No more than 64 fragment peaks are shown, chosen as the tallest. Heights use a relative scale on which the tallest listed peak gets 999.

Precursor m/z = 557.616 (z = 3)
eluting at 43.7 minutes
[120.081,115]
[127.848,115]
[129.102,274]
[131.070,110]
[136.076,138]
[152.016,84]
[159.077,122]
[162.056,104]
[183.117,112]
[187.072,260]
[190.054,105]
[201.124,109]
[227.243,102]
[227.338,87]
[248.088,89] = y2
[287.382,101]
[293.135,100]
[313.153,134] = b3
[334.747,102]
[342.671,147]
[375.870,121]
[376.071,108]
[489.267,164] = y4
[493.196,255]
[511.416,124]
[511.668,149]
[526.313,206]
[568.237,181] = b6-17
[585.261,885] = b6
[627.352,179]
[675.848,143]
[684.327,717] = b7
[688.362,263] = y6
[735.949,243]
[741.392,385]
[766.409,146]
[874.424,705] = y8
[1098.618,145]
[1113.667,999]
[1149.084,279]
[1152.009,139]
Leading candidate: PSQSANVLGEAQKLND
Reliability: 90%
Molecular formula: C69H115N21O27 | Calculated monoisotopic mass: 1669.8271 Da | Explained intensity: 35% | Bond coverage: 7 of 15 | Protein: Immunoglobulin G-binding protein A (spa, P38507) | Location: 72-87 | Protein's organism: Staphylococcus aureus

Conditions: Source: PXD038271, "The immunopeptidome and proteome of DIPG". Species sampled: Homo sapiens. Peptides analyzed as is, no protease digest.